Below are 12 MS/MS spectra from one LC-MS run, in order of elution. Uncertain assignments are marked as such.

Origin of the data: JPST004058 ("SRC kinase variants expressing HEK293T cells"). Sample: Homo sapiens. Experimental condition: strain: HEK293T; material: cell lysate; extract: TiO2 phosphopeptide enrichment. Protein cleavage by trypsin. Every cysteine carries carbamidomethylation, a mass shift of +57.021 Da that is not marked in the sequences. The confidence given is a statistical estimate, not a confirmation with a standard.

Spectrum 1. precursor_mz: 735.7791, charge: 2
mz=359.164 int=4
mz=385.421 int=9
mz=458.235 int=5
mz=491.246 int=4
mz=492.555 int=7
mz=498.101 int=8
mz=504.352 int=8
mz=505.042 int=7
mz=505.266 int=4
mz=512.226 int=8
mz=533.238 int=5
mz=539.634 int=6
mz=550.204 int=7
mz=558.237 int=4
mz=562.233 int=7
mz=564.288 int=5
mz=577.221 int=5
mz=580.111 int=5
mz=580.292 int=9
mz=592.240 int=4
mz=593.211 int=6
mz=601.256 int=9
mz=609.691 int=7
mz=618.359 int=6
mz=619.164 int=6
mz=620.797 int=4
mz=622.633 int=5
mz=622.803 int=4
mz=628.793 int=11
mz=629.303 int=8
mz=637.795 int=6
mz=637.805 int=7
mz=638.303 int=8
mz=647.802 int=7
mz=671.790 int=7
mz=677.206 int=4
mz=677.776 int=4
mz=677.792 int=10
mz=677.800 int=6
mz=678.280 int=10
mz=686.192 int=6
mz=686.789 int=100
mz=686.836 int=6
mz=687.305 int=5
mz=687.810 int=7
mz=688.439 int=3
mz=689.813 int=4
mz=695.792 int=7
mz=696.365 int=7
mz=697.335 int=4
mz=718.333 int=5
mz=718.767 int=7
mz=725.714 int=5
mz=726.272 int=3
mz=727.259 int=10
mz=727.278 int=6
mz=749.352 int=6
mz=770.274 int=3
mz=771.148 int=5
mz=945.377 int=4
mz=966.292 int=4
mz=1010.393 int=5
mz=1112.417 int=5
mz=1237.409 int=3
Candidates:
1. DSRVS(ph)TSS(ph)QESK, doubtful
2. DSRVSTS(ph)S(ph)QESK, doubtful
3. DSRVS(ph)TS(ph)SQESK, doubtful
4. DSRVST(ph)SS(ph)QESK, doubtful
Precursor neutral mass: 1469.544 Da
Identified fragments (best match):
p-98^2	686.789
p-17^2	727.259
b9-98	1010.393
b4	458.235
b3	359.164
y4	491.246
b10	1237.409
b6	726.272

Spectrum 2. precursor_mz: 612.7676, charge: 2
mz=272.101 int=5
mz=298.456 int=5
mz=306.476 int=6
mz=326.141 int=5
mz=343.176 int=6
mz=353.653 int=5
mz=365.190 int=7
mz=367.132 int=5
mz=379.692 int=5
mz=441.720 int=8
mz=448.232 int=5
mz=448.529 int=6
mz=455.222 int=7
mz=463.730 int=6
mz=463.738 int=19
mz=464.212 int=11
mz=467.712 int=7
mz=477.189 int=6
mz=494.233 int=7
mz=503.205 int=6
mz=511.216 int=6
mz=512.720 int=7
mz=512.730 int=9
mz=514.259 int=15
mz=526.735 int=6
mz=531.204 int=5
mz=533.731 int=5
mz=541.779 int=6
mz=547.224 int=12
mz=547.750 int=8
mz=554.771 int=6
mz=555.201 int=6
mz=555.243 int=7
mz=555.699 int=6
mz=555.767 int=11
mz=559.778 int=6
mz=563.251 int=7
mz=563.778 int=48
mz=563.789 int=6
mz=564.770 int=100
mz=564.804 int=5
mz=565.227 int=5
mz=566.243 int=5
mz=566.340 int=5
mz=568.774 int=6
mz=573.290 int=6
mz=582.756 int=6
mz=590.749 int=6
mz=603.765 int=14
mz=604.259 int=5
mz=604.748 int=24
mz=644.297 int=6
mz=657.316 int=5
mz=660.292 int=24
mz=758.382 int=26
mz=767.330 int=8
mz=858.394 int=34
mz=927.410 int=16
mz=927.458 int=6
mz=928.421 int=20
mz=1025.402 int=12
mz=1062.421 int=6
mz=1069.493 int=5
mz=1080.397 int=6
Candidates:
1. AKS(ph)PTPDGSER, fairly confident
Precursor neutral mass: 1223.521 Da
Identified fragments:
p-98^2	563.778
y8	858.394
y6	660.292
y9-98	927.410
p-18^2	603.765
y9	1025.402
b5-18	547.224
y9-98^2	464.212
y5	563.251
PTPDGS internal	555.243
b3	367.132
p-17^2	604.259

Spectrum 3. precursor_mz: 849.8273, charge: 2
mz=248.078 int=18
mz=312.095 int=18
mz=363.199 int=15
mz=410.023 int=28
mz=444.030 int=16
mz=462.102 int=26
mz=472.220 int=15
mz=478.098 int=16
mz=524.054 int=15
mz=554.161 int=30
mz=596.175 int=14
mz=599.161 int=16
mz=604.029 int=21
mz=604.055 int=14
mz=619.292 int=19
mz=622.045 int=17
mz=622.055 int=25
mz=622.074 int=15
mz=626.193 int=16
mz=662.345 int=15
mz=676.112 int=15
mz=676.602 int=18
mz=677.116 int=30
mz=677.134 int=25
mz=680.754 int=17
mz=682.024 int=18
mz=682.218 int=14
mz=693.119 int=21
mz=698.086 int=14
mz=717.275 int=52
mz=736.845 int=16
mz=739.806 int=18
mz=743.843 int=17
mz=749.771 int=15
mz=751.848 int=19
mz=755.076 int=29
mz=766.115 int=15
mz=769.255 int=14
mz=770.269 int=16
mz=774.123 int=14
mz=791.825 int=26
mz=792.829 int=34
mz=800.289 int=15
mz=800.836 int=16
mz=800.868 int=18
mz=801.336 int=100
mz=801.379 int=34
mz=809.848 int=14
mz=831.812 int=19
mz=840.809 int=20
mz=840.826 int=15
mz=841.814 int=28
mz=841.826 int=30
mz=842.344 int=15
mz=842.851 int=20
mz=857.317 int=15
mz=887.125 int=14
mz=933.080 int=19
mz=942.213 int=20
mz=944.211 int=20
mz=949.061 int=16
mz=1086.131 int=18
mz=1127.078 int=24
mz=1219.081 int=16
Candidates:
1. RDS(ph)DAGSST(ph)PTTSTR, tentative
2. RDS(ph)DAGSS(ph)TPTTSTR, doubtful
3. RDS(ph)DAGS(ph)STPTTSTR, doubtful
Precursor neutral mass: 1697.640 Da
Identified fragments (best match):
b4	554.161
p-18^2	840.809
p-98^2	800.836
y3	363.199
y6	662.345
b6	682.218
b7	769.255

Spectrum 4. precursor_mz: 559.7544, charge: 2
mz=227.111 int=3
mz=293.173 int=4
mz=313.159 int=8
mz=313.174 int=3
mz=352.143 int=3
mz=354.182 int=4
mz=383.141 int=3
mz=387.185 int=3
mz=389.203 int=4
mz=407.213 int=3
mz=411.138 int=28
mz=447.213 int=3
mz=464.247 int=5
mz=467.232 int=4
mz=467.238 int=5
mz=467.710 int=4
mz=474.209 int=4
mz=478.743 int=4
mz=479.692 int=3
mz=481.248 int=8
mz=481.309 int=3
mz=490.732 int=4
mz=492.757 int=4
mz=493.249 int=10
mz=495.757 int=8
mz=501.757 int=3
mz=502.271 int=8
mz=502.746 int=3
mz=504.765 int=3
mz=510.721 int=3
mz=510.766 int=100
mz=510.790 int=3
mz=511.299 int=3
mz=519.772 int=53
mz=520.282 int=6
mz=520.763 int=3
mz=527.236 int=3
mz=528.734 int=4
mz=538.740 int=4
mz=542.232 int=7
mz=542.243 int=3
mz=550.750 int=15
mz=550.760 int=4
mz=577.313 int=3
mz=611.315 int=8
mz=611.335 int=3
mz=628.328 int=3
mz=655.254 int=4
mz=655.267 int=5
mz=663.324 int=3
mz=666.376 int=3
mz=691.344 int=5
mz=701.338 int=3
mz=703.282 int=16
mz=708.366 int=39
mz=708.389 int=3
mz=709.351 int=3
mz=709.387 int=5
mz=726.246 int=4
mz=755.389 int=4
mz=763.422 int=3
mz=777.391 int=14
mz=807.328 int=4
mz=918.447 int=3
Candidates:
1. SRS(ph)PFSTTR, fairly confident
Precursor neutral mass: 1117.494 Da
Identified fragments:
p-98^2	510.766
y6	708.366
b3	411.138
p-18^2	550.750
y7-98	777.391
b3-98	313.159
y5	611.315
y4	464.247
y6-17	691.344
y7-98^2	389.203
b5	655.254
b2-17	227.111
a3	383.141

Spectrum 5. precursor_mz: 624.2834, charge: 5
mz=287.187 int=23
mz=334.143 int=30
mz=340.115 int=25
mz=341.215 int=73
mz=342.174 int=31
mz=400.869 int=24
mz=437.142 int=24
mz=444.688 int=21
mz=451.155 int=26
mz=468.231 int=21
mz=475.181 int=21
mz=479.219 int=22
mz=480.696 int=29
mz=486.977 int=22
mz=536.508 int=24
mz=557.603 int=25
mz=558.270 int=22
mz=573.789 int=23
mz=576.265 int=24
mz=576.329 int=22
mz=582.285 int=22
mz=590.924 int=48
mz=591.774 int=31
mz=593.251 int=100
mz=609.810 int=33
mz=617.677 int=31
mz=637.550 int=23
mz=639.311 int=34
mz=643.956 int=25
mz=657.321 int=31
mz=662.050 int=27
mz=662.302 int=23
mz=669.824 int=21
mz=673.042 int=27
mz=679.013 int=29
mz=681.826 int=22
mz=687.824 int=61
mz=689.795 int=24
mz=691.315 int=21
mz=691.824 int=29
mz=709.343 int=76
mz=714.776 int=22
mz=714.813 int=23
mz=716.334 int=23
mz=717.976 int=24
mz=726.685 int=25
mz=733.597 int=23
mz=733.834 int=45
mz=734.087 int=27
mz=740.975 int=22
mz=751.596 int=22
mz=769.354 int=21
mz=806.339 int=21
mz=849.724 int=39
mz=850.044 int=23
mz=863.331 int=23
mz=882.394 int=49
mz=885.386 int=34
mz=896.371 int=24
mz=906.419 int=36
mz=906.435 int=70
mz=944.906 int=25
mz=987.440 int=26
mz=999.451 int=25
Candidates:
1. DAASKPSGEGSFS(ph)KPGDGGSPSKPSDHEPPK, tentative
2. DAASKPSGEGSFSKPGDGGS(ph)PSKPSDHEPPK, doubtful
Precursor neutral mass: 3116.381 Da
Identified fragments (best match):
y3	341.215
y8	906.435
y26^3	882.394
b7-18	639.311
y11^2	609.810
b7	657.321
b11	987.440
y25^3	850.044
y13^2	681.826

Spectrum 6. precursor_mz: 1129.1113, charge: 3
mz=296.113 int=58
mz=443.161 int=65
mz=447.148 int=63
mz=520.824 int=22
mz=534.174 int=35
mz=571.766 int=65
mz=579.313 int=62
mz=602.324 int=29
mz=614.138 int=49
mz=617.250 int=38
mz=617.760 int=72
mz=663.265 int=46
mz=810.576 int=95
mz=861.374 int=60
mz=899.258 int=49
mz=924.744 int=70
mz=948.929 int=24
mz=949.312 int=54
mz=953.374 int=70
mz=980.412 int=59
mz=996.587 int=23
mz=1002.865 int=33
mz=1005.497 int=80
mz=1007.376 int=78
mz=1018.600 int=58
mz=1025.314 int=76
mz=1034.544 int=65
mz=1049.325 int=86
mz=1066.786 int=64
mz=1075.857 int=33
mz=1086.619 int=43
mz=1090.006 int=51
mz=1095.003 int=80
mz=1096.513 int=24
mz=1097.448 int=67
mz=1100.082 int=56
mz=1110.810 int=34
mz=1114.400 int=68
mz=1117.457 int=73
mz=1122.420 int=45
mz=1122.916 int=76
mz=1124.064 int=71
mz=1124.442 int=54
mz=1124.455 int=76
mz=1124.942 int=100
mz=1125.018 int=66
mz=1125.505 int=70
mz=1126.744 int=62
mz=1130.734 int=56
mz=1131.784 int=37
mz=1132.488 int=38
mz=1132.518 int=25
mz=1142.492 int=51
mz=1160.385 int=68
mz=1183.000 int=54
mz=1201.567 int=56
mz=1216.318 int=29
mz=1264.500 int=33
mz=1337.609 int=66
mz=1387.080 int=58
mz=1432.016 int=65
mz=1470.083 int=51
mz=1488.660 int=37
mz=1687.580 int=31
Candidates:
1. SDDESPSTSSGSS(ph)DADQRDPAAPEPEEQEER, doubtful
2. SDDESPSTSSGS(ph)SDADQRDPAAPEPEEQEER, doubtful
3. SDDESPSTSS(ph)GSSDADQRDPAAPEPEEQEER, doubtful
4. SDDES(ph)PSTSSGSSDADQRDPAAPEPEEQEER, doubtful
Precursor neutral mass: 3384.312 Da
Identified fragments (best match):
y19^2	1124.942
b22^2 13C	1122.916
y9	1142.492
y27^2	1470.083
b22^2	1122.420
b5	534.174
b19^2	1002.865

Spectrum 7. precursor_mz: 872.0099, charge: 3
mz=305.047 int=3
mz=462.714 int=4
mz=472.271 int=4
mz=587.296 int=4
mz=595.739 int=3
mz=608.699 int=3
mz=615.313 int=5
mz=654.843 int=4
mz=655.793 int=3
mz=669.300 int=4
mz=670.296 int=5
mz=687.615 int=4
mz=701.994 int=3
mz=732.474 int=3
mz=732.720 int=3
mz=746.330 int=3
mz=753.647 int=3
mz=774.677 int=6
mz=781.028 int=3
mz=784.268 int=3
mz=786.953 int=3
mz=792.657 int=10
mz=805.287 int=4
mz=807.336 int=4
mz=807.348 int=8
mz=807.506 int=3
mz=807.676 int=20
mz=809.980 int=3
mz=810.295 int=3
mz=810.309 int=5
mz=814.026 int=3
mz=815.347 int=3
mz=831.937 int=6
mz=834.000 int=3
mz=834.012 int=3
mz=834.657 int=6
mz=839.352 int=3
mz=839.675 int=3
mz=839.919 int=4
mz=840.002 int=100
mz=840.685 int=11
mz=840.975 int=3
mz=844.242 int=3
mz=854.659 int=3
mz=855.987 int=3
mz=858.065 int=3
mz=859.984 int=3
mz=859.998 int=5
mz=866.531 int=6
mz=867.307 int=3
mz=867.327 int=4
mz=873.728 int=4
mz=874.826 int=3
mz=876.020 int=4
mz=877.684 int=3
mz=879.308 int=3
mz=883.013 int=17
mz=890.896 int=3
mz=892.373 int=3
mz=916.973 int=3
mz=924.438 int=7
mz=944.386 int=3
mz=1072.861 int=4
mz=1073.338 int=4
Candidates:
1. VSTGDTS(ph)PCGTEEDSSPASPMHER, doubtful
2. VSTGDTSPCGTEEDSS(ph)PASPMHER, doubtful
3. VSTGDT(ph)SPCGTEEDSSPASPMHER, doubtful
Precursor neutral mass: 2613.008 Da
Identified fragments (best match):
y8	924.438
y8^2	462.714
b10-98	944.386
y15^2	815.347
p-98^3	839.352

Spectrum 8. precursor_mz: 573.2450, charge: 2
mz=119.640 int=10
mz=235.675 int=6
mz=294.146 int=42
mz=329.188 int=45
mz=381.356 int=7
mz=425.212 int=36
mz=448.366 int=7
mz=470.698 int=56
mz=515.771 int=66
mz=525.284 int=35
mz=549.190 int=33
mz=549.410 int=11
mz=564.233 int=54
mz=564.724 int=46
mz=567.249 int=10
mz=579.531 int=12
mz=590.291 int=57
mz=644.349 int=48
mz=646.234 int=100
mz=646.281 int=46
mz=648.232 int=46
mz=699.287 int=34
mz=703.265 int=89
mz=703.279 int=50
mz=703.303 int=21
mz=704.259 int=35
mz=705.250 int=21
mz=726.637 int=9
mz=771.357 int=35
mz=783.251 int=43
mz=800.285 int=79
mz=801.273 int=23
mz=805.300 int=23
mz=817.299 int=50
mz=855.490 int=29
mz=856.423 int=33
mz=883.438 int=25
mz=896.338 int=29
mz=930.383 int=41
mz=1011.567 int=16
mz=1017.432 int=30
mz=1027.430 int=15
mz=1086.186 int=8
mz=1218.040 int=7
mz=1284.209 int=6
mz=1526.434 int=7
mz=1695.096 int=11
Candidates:
1. QSLNGPY(ph)MR, confident
Precursor neutral mass: 1144.475 Da
Identified fragments:
y4	646.234
y5	703.265
y6-17	800.285
p-18^2	564.233
y6	817.299
p-17^2	564.724
b3	329.188
y7	930.383
b4-18	425.212
y3	549.190
y8	1017.432

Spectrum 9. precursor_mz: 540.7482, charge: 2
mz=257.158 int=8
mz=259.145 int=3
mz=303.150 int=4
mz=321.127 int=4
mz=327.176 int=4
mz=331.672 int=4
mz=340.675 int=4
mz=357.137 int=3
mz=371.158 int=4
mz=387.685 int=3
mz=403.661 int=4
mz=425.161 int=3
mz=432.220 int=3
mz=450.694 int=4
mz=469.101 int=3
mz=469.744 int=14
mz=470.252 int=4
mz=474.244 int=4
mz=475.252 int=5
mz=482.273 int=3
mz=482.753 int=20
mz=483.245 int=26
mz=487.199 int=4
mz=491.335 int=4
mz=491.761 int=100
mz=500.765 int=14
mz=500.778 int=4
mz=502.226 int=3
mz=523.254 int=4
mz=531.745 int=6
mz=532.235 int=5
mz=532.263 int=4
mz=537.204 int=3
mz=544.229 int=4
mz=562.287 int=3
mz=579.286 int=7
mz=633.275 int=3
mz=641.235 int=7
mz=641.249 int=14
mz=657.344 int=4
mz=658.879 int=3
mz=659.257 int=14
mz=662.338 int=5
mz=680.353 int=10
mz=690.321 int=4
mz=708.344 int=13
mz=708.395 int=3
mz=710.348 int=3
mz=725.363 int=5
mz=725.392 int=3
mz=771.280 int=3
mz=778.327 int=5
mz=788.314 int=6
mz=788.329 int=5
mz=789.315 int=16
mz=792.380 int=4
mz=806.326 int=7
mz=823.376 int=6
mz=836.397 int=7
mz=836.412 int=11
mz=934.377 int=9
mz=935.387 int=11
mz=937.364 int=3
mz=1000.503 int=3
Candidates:
1. RTS(ph)FSFQK, fairly confident
2. RT(ph)SFSFQK, doubtful
Precursor neutral mass: 1079.482 Da
Identified fragments (best match):
p-98^2	491.761
b5	659.257
b5-18	641.249
b6-98	708.344
b7-98	836.412
b7	934.377
b6	806.326
p-18^2	531.745
b6-18	788.314
a6	778.327
y6-98	725.363
p-17^2	532.235
b6^2	403.661
b4-98	474.244
b5-18^2	321.127
b3-98	327.176
b3	425.161

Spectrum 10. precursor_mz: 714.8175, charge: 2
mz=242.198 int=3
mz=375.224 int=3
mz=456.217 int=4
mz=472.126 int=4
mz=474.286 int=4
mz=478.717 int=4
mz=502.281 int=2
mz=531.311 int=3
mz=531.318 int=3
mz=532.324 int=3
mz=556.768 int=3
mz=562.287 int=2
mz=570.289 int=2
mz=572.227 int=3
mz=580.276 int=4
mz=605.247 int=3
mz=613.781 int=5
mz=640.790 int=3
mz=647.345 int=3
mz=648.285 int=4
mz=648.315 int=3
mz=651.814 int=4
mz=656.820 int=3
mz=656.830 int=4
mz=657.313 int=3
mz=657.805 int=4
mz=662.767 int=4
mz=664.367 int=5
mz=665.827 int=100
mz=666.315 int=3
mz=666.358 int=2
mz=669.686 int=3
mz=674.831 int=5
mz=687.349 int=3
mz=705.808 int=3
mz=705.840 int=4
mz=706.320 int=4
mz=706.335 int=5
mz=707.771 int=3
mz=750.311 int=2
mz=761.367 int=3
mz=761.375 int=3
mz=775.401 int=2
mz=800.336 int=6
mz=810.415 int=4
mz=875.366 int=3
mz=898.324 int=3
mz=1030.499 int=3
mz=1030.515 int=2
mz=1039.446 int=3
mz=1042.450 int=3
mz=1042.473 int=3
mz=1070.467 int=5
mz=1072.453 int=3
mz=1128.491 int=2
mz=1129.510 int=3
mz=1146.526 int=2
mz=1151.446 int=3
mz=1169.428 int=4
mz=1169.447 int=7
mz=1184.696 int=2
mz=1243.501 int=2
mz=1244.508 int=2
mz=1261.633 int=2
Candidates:
1. GKDSLS(ph)DDGVDLK, leaning
2. GKDS(ph)LSDDGVDLK, doubtful
Precursor neutral mass: 1427.620 Da
Identified fragments (best match):
p-98^2	665.827
b8-98	800.336
b11	1169.428
b10-98^2	478.717
y4	474.286
b8	898.324
y10-98	1030.499
y7	761.367
b11-18	1151.446
y5	531.311
p-18^2	705.808
y3	375.224
y10	1128.491
b6-98	570.289
y11	1243.501
y11 13C	1244.508

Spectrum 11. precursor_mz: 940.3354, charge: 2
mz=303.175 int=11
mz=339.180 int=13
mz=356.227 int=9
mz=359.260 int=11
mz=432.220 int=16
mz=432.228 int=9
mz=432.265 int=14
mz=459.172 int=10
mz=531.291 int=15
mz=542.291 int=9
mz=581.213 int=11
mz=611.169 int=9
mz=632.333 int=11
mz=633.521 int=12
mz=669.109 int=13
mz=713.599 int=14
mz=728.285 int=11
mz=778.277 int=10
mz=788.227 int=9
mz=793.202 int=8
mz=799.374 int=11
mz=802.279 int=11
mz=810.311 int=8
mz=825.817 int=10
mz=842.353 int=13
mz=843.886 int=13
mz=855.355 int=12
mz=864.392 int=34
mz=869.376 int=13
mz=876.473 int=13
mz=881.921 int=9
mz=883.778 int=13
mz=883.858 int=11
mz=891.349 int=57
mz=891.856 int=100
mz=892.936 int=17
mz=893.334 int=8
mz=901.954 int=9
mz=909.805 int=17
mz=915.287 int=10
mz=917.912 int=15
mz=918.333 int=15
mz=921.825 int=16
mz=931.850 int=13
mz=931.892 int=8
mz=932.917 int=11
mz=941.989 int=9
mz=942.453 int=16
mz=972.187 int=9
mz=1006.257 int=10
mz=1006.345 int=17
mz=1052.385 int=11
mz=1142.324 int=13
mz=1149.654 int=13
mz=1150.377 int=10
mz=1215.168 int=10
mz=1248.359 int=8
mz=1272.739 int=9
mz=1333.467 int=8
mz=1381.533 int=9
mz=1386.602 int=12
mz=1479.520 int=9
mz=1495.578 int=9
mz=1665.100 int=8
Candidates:
1. YYS(ph)DS(ph)DDELTVEQR, leaning
2. YY(ph)SDS(ph)DDELTVEQR, doubtful
3. Y(ph)YSDS(ph)DDELTVEQR, doubtful
Precursor neutral mass: 1878.656 Da
Identified fragments (best match):
p-98^2 13C	891.856
p-98^2	891.349
y3	432.220
y4	531.291
y5	632.333
y2	303.175
y12-98^2	728.285
b9-98	1150.377
b12-98	1479.520
b6-98	793.202
b9	1248.359

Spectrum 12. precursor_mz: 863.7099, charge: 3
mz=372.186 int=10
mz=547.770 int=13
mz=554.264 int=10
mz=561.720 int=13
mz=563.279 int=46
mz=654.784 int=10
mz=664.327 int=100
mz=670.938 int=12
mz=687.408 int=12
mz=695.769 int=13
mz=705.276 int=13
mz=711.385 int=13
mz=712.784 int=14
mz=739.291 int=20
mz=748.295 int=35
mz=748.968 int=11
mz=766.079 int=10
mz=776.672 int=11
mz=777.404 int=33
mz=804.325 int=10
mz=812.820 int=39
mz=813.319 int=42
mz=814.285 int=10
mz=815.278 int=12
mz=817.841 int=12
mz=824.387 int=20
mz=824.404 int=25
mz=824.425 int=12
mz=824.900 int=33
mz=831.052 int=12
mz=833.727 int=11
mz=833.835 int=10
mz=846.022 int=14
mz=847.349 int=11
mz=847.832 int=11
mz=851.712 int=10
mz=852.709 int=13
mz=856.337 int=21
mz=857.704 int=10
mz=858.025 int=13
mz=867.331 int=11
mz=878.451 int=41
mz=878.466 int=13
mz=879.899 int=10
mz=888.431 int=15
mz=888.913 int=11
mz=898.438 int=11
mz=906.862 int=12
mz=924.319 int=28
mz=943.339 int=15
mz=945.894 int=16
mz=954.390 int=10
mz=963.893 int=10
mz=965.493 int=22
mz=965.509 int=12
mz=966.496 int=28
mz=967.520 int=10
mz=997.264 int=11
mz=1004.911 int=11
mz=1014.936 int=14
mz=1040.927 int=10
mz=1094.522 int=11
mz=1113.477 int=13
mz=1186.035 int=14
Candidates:
1. EPHS(ph)PADQPEQQAESTLTSAETR, fairly confident
Precursor neutral mass: 2588.108 Da
Identified fragments:
y6	664.327
y5	563.279
b14^2 13C	813.319
y8	878.451
b14^2	812.820
b13^2	748.295
y7	777.404
b8-18	924.319
y9	965.493
b15^2	856.337
b13-18^2	739.291
y15^2	824.387
y16^2	888.431
b12^2	712.784
y10^2	547.770
y20^2	1113.477
p-17^3	858.025
b16^2	906.862
p-98^3	831.052
b15-17^2	847.832
b18-18^2	1004.911
y10	1094.522
p-18^3	857.704
y16-17^2	879.899
b7	814.285
b17-18^2	954.390